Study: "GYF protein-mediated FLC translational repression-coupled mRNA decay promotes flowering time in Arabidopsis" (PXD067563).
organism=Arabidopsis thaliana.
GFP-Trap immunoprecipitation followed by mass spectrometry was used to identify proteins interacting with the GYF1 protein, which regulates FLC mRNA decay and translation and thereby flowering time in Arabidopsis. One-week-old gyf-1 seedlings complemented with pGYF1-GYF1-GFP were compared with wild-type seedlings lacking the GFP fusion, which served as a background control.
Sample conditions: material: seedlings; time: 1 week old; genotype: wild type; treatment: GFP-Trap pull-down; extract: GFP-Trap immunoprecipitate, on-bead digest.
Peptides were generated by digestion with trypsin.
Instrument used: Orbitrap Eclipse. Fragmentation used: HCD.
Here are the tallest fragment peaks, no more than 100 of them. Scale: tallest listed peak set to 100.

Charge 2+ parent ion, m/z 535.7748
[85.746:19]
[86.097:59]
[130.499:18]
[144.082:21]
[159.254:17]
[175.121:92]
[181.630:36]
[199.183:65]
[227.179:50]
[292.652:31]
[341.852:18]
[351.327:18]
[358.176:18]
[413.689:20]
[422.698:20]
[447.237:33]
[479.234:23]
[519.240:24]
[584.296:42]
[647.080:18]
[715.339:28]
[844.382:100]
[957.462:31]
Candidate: LLEMHANSR (99%)
Mass error: +1.1 ppm | Cleavages seen: 6 of 8 | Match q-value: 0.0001
Annotated peaks: y1 = 175.121 | y4 = 447.237 | y5 = 584.296 | y5(2+) = 292.652 | y6 = 715.339 | y6(2+) = 358.176 | y7 = 844.382 | y7(2+) = 422.698 | y8 = 957.462 | y8(2+) = 479.234 | b2 = 227.179 | y7-H2O(2+) = 413.689 | a2 = 199.183 | L/I immonium = 86.097